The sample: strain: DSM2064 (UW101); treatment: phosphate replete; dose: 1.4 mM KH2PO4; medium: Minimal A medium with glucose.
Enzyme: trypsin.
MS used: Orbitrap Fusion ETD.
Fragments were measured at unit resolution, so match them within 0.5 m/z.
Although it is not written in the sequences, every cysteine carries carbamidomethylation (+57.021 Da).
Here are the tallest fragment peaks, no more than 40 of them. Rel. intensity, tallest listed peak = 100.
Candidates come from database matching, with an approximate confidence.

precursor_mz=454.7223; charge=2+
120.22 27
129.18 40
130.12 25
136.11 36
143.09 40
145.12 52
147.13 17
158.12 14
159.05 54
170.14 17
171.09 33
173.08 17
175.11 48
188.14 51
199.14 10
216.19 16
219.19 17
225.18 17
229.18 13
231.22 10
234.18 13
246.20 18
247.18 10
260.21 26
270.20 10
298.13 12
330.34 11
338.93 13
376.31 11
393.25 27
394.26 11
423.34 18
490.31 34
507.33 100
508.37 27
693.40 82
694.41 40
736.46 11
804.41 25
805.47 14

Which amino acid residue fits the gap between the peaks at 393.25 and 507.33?
With a residue mass of 114.04, asparagine (N) matches the gap of 114.08.

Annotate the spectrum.
120.22	immonium F
158.12	y1-NH3
159.05	immonium W
175.11	y1
188.14	a2
199.14	b2-NH3
216.19	b2
229.18	y2-NH3
246.20	y2
376.31	y3-NH3
393.25	y3
490.31	y4-NH3
507.33	y4
508.37	y4 M+1
693.40	y5
694.41	y5 M+1

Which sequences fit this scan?
NTWNFAR (firm, 99%)

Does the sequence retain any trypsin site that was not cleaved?
It has none.

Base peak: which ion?
The ion at m/z 507.33 is y4, corresponding to the last 4 residues (NFAR), charge 1+.

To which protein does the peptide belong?
NADH-quinone oxidoreductase subunit F (SAMN02927916_0702, A0ABY0L8Y9, Flavobacterium anhuiense), residues 342 to 348; it is shared, with other genes numbering 2.

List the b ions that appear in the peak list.
b2.